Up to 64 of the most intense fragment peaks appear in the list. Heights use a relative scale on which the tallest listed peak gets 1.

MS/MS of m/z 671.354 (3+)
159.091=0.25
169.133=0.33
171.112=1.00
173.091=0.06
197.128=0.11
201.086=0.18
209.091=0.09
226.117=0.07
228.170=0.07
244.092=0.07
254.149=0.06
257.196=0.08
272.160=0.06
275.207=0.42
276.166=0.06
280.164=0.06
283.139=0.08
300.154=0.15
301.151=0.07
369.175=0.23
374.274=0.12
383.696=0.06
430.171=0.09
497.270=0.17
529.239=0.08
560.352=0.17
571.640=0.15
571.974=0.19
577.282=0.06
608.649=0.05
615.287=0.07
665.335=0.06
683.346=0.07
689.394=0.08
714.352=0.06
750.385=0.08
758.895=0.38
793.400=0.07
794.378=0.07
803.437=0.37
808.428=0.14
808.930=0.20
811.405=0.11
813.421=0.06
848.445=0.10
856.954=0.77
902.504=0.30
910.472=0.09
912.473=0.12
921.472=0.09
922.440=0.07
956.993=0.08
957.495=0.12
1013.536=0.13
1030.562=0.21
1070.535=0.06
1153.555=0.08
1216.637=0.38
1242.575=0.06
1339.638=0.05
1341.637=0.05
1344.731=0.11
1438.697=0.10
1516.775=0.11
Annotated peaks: 275.207 -> y2+ +KK, 374.274 -> y3+ +V, 560.352 -> y4+ +W, 689.394 -> y5+ +E, 803.437 -> y6+ +N, 902.504 -> y7+ +V, 1030.562 -> y8+ +Q, 1216.637 -> y9+ +W, 1344.731 -> y10+ +K, 1516.775 -> y12+ +GD, 758.895 -> y12++, 808.428 -> y13++ +V, 856.954 -> y14++ +P, 571.640 -> y14+++, 921.472 -> y15++ +E, 956.993 -> y16++ +A, 171.112 -> b2+ +VA, 300.154 -> b3+ +E, 257.196 -> y2-H2O+, 1013.536 -> y8-NH3+, 750.385 -> y12-NH3++, 848.445 -> y14-NH3++, 912.473 -> y15-H2O++, 272.160 -> a3+, 169.133 -> internal PV-CO, 173.091 -> internal AE-CO, 197.128 -> internal PV, 201.086 -> internal AE, 228.170 -> internal VK, 244.092 -> internal NE, 254.149 -> internal PVG, 301.151 -> internal GDK, 369.175 -> internal PVGD, 430.171 -> internal NEW, 497.270 -> internal PVGDK, 529.239 -> internal VNEW, 683.346 -> internal PVGDKW, 159.091 -> immonium W, 571.974 -> y14+++ M+1, 808.930 -> y13++ M+1, 957.495 -> y16++ M+1
Sequence: VAEPVGDKWQVNEWVKK
Conf.: almost certain
Lower-ranked matches: none
Mods: none
Calculated monoisotopic mass: 2011.0527 Da
Cleavages seen: 14 of 16
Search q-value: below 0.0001
Protein: 2,3,4,5-tetrahydropyridine-2,6-dicarboxylate N-succinyltransferase (Fjoh_2524, A5FGW7)
Position in protein: 41-57

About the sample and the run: The sample was taken from Flavobacterium johnsoniae UW101. The sample: strain: UW101; material: soluble fraction; extract: SDS-PAGE gel bands, trypsin digest. enzyme=trypsin. Mass spectrometer used: Orbitrap Fusion Lumos.